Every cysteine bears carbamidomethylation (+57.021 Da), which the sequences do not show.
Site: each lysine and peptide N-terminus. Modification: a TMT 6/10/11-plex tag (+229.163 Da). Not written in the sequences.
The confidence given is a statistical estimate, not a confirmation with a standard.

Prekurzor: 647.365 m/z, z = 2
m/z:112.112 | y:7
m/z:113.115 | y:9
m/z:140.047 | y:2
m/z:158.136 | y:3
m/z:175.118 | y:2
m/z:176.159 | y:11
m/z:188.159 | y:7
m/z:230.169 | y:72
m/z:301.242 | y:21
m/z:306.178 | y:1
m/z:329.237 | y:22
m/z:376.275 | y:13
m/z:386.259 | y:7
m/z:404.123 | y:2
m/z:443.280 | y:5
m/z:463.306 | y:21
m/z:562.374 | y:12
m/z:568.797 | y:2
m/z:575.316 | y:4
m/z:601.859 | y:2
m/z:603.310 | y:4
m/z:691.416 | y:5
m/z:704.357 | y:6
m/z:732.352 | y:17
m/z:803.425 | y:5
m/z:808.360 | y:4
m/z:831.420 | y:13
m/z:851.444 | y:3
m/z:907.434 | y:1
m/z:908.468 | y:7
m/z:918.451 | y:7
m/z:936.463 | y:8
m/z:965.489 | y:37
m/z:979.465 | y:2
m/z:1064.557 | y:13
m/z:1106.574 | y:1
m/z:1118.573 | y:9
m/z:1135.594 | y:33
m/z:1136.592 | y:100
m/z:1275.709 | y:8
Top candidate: VGGCEVSK
Estimated confidence: 99%
Next best: none
Modifications: only the fixed ones; Molecular formula: C49[13C]8H98N12[15N]2O17S; Share of listed intensity explained: 55%; Bond coverage: 7 of 7; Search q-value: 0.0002; Precursor neutral mass: 1292.715 Da
Annotated peaks: cleaved tag at 230.169; y7 at 965.489; b1 at 329.237; a1 at 301.242; y2 at 463.306; b5 at 732.352; y1 at 376.275; b6 at 831.420; y3 at 562.374; b2 at 386.259; y6 at 908.468; b7 at 918.451; a5 at 704.357; y4 at 691.416; a6 at 803.425; b3 at 443.280; b4 at 603.310; a4 at 575.316; y5 at 851.444; internal GGCE at 404.123

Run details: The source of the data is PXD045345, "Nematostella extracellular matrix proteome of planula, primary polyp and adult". The sample is from Nematostella vectensis. Sample conditions: material: decellularized mesoglea (extracellular matrix). Protein digestion was performed with trypsin. The peptides were measured on Q Exactive.